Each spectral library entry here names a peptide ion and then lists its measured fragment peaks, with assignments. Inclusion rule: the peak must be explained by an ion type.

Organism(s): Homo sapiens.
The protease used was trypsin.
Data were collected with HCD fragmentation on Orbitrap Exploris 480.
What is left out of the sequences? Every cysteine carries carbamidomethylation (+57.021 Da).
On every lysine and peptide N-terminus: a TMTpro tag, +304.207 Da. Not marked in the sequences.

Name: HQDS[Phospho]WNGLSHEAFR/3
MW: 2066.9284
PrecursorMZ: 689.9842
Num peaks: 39
110.071 62 imm H
159.092 25 imm W
175.119 37 y1
221.640 10 b1^2+
225.098 14 SH internal
267.109 8 HE internal
285.670 15 b2^2+
305.215 16 intact tag
322.188 10 y2
330.167 17 y5^2+
334.670 6 b3-NH3^2+
343.183 31 b3^2+
354.141 10 SHE internal
373.683 14 y6^2+
377.694 32 b4-H3PO4^2+
393.225 40 y3
414.279 29 a1
425.178 9 SHEA internal
442.274 85 b1
470.734 8 b5-H3PO4^2+
504.258 7 y4-H2O
505.244 8 y4-NH3
522.267 43 y4
527.755 21 b6-H3PO4^2+
556.266 41 b7-H3PO4^2+
570.332 27 b2
659.326 41 y5
685.359 22 b3
728.348 6 y6-H2O
729.336 6 y6-NH3
746.358 100 y6
754.381 25 b4-H3PO4
859.441 20 y7
916.464 74 y8
1013.481 16 y9-NH3
1030.506 49 y9
1216.589 7 y10
1285.605 9 y11-H3PO4
1400.636 15 y12-H3PO4
ID confidence: 99%

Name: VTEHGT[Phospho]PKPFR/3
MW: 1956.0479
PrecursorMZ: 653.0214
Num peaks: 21
110.071 25 imm H
175.119 23 y1
305.215 26 intact tag
376.287 10 a1
402.213 10 y3-NH3
404.283 29 b1
419.240 34 y3
456.250 9 b6-H3PO4^2+
474.801 76 y5^2+
505.331 11 b2
620.364 100 p-H3PO4^3+
634.373 40 b3
728.404 14 y10-H3PO4^2+
771.433 16 b4
828.457 10 b5
911.491 50 b6-H3PO4
948.595 40 y5
1031.633 16 y6-H3PO4
1088.656 17 y7-H3PO4
1225.712 9 y8-H3PO4
1455.801 10 y10-H3PO4
ID confidence: 99%

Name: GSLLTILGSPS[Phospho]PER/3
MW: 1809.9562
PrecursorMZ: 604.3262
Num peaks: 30
175.119 14 y1
187.144 10 LT-CO internal
197.128 10 LT-H2O internal
215.139 5 LT internal
305.214 5 intact tag
333.136 8 y5^2+
362.237 5 b1
384.187 4 y3-NH3
401.214 28 y3
431.257 4 b2-H2O
449.268 26 b2
470.235 7 y4-H3PO4
534.357 14 a3
544.341 5 b3-H2O
562.352 88 b3
567.288 40 y5-H3PO4
647.442 6 a4
654.321 9 y6-H3PO4
665.266 5 y5
675.436 59 b4
711.342 100 y7-H3PO4
758.473 80 b5-H2O
776.484 70 b5
791.309 7 y7-H2O
809.320 13 y7
824.426 43 y8-H3PO4
871.557 9 b6-H2O
889.568 8 b6
922.403 7 y8
937.510 8 y9-H3PO4
ID confidence: 99%

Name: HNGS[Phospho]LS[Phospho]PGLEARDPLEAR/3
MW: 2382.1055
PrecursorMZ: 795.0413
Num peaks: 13
110.071 25 imm H
175.119 22 y1
246.156 45 y2
305.215 20 intact tag
442.274 13 b1
464.255 14 y8^2+
556.321 6 b2
585.337 100 y5
662.355 52 y12^2+
682.356 12 b4-H3PO4
700.366 6 y6
753.409 11 y14-H3PO4^2+
910.476 7 y8-NH3
ID confidence: 99%

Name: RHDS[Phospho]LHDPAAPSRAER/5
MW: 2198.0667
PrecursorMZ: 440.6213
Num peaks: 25
110.071 64 imm H
112.087 7 imm R-NH3
141.102 9 PA-CO internal
169.097 14 PA internal
175.119 24 y1
240.135 6 PAA internal
253.093 6 HD internal
305.215 16 intact tag
318.843 8 y9^3+
349.683 11 y6-NH3^2+
357.205 10 b3^2+
358.196 18 y6^2+
393.715 18 y7^2+
415.861 6 b7^3+
429.233 38 y8^2+
448.257 44 b5-H3PO4^2+
469.247 10 y9-NH3^2+
477.759 100 y9^2+
574.298 13 b7-H3PO4^2+
601.305 6 y5-NH3
623.290 5 b7^2+
698.358 15 y6-NH3
713.397 5 b3
769.395 5 y7-NH3
840.436 9 y8-NH3
ID confidence: 99%